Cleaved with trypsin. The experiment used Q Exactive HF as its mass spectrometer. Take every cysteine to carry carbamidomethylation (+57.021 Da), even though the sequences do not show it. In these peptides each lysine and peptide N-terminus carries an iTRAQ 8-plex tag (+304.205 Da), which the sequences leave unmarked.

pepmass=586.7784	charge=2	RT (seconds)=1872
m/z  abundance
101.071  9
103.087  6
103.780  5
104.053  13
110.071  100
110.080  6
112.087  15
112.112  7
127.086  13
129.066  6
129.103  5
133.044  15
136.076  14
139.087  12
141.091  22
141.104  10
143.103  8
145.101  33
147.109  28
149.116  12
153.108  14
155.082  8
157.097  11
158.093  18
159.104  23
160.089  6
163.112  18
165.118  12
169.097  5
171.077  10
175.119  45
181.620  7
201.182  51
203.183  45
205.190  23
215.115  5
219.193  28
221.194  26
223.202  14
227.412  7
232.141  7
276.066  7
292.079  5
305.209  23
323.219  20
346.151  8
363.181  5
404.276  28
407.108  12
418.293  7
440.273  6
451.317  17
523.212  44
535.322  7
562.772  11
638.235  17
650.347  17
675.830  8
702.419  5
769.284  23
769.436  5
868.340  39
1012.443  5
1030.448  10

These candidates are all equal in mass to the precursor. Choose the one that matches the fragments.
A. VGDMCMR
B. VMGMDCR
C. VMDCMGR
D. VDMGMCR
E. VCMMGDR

(C)
Matched b and y ions stand at 3 for A, 5 for B, 9 for C, 5 for D and 3 for E.

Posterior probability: 99%
Marked peaks:
- 175.119: y1
- 232.141: y2
- 363.181: y3
- 523.212: y4
- 638.235: y5
- 769.284: y6
- 404.276: b1
- 535.322: b2
- 650.347: b3
- 158.093: y1-NH3
- 215.115: y2-NH3
- 346.151: y3-NH3
- 407.108: MDC internal
- 104.053: imm. M
- 112.087: imm. R-NH3
- 133.044: imm. C(cam)